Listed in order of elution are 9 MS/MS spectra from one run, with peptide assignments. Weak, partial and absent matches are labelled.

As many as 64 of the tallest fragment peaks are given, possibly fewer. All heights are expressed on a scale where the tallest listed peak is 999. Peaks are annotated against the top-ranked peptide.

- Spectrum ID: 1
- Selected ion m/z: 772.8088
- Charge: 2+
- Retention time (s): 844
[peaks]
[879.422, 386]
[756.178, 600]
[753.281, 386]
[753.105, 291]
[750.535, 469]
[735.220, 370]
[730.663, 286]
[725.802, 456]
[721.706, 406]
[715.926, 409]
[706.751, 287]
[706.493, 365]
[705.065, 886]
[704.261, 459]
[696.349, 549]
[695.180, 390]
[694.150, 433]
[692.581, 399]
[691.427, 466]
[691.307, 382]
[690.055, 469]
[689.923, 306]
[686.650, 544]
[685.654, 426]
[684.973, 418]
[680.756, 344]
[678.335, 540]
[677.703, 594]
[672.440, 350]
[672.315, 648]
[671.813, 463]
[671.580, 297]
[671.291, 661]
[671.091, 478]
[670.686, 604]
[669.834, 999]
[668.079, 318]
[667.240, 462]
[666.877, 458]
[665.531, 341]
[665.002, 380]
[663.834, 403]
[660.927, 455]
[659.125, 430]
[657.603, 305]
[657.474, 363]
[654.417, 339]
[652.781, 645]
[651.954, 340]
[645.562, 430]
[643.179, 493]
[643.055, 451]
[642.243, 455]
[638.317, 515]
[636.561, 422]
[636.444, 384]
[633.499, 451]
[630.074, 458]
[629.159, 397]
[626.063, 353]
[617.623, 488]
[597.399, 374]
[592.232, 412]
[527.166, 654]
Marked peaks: -
First choice: no reliable match

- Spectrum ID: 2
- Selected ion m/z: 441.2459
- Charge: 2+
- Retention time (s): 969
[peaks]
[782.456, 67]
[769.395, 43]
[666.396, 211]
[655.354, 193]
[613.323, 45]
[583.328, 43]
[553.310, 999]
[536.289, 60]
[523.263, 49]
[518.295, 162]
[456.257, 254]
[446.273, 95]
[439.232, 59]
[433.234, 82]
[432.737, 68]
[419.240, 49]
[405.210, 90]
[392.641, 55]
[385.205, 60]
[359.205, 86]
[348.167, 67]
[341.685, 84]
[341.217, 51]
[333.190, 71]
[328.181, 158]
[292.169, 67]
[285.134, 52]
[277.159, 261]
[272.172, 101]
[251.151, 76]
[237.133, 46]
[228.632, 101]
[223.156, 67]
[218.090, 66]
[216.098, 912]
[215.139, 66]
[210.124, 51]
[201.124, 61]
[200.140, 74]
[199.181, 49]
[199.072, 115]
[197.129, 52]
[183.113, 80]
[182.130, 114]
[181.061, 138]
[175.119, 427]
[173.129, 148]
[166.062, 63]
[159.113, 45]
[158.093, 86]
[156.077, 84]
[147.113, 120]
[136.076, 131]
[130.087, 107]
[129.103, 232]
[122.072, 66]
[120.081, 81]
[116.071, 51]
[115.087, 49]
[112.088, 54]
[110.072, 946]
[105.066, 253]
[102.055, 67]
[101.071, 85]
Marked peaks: 101.071 is immonium Q, 112.088 is immonium R-17, 158.093 is y(1)-17, 175.119 is y(1), 199.072 is b(2)-17, 216.098 is b(2), 228.632 is y(4)^2, 277.159 is y(5)^2, 292.169 is int. PPP, 359.205 is y(3), 432.737 is prec-17^2, 439.232 is y(4)-17, 456.257 is y(4), 536.289 is y(5)-17, 553.310 is y(5), 666.396 is y(6)
First choice: SQLPPPSR
Probability correct: 0.85
Alternatives: anything else, probability 0.15

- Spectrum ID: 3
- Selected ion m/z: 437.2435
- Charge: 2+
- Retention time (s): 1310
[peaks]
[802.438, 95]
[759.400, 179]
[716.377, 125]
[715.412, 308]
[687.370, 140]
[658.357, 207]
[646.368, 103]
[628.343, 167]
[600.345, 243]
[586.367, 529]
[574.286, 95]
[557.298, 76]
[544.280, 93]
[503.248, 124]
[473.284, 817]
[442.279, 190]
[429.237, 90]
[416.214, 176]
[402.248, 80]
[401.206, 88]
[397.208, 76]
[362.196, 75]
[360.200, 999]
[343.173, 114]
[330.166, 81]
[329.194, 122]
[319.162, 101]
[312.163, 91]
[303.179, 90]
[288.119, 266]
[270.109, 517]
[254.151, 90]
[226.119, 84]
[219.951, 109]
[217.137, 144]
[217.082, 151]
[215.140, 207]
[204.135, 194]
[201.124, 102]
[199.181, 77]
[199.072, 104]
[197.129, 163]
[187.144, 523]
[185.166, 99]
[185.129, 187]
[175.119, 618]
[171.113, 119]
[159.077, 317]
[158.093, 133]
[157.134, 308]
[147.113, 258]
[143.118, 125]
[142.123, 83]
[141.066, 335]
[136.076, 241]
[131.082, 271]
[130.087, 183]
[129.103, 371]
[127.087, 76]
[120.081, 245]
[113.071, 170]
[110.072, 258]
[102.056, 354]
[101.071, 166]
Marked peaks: 101.071 is immonium Q, 102.056 is immonium E, 131.082 is a(2), 141.066 is b(2)-18, 158.093 is y(1)-17, 159.077 is b(2), 175.119 is y(1), 270.109 is b(3)-18, 288.119 is b(3), 401.206 is b(4), 473.284 is y(4), 586.367 is y(5), 715.412 is y(6)
First choice: TGELGQLR
Probability correct: 0.65
Alternatives: anything else, probability 0.35
Probable second peptide in the scan: ALLASPDGK/2 at m/z 436.25, with 147.113 is y(1), 185.129 is b(2), 204.135 is y(2), 319.162 is y(3), 416.214 is y(4), 503.248 is y(5), 574.286 is y(6), 687.370 is y(7)

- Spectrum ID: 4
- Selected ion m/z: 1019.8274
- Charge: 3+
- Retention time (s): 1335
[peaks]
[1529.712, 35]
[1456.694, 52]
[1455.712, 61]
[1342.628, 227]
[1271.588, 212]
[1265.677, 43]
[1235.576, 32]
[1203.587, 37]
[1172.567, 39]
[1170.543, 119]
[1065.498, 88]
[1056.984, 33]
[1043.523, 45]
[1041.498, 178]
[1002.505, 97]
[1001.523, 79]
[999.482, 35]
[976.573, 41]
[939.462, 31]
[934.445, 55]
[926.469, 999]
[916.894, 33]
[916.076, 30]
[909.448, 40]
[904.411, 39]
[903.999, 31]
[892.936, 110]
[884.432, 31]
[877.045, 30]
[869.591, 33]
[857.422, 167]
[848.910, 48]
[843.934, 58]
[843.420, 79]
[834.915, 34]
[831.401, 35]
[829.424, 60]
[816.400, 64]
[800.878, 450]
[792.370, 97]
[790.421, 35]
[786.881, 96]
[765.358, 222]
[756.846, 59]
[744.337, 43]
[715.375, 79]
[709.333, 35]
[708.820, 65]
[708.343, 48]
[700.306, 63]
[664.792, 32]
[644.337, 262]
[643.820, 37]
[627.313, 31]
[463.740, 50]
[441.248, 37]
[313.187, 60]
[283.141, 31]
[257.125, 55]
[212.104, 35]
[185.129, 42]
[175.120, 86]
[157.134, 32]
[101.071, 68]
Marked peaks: -
First choice: not identified

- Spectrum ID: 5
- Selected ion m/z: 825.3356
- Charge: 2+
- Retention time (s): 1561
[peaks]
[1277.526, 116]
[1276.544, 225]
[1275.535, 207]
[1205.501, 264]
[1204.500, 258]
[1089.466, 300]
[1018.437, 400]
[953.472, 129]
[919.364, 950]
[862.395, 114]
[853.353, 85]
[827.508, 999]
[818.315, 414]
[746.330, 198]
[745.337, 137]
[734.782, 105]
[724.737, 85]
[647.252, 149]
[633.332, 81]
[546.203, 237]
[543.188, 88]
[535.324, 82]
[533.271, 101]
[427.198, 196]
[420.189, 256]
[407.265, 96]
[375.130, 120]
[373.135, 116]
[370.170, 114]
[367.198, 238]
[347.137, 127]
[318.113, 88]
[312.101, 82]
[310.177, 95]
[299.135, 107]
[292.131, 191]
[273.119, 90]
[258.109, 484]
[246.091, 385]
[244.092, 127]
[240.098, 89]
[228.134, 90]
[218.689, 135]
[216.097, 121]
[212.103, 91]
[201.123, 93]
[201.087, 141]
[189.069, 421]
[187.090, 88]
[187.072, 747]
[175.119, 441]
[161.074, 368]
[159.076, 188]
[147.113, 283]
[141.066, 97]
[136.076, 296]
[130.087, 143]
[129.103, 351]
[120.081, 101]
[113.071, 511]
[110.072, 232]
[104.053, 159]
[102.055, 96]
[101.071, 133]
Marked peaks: -
First choice: unidentified

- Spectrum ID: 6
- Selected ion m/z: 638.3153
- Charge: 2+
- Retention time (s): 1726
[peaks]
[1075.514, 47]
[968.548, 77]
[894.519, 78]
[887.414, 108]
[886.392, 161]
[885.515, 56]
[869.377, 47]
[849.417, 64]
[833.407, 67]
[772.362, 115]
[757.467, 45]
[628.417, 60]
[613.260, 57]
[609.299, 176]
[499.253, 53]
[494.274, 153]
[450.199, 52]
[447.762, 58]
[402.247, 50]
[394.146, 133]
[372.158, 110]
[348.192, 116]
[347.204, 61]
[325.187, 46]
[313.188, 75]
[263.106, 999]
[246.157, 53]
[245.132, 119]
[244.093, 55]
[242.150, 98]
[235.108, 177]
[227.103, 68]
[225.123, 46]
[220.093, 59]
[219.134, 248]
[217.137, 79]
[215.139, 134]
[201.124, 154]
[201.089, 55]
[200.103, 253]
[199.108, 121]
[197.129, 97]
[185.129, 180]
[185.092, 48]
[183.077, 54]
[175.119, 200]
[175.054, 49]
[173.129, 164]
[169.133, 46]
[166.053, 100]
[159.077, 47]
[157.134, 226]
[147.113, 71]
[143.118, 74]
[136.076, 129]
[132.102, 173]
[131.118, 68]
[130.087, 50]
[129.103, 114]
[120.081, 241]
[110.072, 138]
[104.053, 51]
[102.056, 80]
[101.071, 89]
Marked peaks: 102.056 is immonium E, 104.053 is immonium M, 173.129 is a(2), 175.119 is y(1), 201.124 is b(2), 246.157 is y(2), 849.417 is y(7), 1075.514 is y(9)
First choice: VTPEMTLEEAR
Probability correct: 0.60
Alternatives: anything else, probability 0.40
Probable second peptide in the scan: ELM(ox)NYDFTAR/2 at m/z 638.29, with 347.204 is y(3), 494.274 is y(4), 609.299 is y(5), 772.362 is y(6)

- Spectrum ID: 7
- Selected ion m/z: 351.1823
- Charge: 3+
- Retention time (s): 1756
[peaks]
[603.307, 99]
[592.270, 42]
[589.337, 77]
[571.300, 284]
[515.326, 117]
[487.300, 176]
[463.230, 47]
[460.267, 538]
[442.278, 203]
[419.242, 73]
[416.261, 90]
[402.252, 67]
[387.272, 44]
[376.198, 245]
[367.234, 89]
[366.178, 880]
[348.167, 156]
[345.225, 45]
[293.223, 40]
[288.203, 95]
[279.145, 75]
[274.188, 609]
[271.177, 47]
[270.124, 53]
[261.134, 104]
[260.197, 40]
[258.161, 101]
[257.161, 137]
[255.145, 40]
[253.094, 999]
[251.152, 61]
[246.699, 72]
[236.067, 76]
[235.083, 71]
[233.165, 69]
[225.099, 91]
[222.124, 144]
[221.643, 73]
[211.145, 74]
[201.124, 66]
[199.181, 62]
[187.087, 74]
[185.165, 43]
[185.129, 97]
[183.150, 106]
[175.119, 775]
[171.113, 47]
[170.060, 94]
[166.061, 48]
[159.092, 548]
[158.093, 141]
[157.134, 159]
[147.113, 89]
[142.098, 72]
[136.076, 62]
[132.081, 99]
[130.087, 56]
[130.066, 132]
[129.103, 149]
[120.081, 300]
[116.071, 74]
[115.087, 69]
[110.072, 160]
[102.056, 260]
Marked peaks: 102.056 is immonium E, 110.072 is immonium H, 158.093 is y(1)-17, 159.092 is immonium W, 175.119 is y(1), 183.150 is int. LP-28, 211.145 is int. LP, 222.124 is y(3)-17^2, 225.099 is a(2), 235.083 is b(2)-18, 251.152 is int. HL, 253.094 is b(2), 257.161 is y(2)-17, 274.188 is y(2), 348.167 is b(3)-18, 366.178 is b(3), 460.267 is y(3), 463.230 is b(4), 571.300 is y(4)-18, 592.270 is b(5)
First choice: DHLPEWVR
Probability correct: 0.95
Alternatives: none

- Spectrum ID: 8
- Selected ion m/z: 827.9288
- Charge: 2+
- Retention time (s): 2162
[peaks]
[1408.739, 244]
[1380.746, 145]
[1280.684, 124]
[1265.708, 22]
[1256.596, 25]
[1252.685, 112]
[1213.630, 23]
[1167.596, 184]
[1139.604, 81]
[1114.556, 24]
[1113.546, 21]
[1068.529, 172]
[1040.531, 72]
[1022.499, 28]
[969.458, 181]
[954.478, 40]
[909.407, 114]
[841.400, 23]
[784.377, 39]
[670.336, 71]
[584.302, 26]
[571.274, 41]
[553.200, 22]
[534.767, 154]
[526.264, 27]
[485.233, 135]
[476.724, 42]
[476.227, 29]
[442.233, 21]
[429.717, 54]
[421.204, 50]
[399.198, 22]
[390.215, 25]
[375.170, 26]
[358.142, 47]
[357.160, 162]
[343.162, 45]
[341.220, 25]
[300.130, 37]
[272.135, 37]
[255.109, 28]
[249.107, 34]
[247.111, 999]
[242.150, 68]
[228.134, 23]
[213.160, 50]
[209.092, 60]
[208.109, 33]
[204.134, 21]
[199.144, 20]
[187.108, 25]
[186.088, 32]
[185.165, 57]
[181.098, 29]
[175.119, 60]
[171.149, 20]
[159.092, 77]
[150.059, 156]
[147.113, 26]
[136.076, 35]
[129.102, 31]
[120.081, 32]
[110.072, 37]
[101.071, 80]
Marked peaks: -
First choice: none found

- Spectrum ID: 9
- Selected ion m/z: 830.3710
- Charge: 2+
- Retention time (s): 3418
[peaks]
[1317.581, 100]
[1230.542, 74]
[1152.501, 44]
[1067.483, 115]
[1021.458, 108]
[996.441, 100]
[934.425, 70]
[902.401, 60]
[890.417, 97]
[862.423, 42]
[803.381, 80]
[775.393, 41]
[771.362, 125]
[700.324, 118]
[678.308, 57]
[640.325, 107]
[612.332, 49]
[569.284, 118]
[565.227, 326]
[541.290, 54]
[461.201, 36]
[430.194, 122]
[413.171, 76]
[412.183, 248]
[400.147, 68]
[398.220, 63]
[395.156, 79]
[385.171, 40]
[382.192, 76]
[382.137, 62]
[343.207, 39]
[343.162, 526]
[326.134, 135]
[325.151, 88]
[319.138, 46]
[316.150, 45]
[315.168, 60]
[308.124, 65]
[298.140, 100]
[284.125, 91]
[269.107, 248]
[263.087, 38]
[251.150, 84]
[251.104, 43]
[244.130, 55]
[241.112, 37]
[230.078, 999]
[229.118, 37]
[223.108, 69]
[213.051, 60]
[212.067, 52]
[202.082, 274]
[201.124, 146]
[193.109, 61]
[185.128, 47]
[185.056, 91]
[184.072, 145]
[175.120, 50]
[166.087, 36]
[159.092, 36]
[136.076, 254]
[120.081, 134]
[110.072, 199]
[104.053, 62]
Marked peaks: -
First choice: no confident match

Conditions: The digestion used trypsin. Data were collected on Q Exactive.